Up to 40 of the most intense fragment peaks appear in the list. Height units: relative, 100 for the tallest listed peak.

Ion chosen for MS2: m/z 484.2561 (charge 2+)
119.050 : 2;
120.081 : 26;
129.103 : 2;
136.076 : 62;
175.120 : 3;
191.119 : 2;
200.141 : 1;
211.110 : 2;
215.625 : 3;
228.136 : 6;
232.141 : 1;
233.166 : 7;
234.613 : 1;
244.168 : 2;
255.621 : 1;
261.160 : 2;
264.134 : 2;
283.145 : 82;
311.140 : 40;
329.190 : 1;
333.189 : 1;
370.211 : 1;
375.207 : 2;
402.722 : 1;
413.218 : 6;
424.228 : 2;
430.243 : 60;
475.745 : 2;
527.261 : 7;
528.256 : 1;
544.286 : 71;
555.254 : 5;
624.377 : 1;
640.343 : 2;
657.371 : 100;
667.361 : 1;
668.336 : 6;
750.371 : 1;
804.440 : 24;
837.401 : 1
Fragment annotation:
657.37  y6
283.15  a2
544.29  y5
136.08  Imm-Y
430.24  y4
311.14  b2
120.08  Imm-F
804.44  y7
233.17  int. FI-CO
527.26  y5-NH3
413.22  y4-NH3
228.14  int. IN
215.63  y4^2
175.12  y1
261.16  int. FI
424.23  b3
640.34  y6-NH3
375.21  int. FIN
475.75  parent-NH3^2
264.13  y5-NH3^2
333.19  y3
329.19  y6^2
232.14  y2
200.14  int. IN-CO
402.72  y7^2
Candidates, best first:
1) YFINPTGR [99%]
Mods: none
Calculated mass: 966.4923 Da
Error: +5.5 ppm
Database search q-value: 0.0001
Precursor neutral mass: 966.498 Da

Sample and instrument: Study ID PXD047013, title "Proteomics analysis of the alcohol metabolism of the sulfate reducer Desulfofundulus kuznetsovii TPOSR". Sample source (organism): Desulfofundulus sp. TPOSR. Conditions of this sample: strain: TPOSR (DSM 110707); genome: GCF_011393055.1; material: cells; treatment: lactate (20 mM) as electron donor; time: mid-exponential phase. The digestion used trypsin. Peptides were fragmented with HCD and the spectra were recorded on Orbitrap Exploris 480.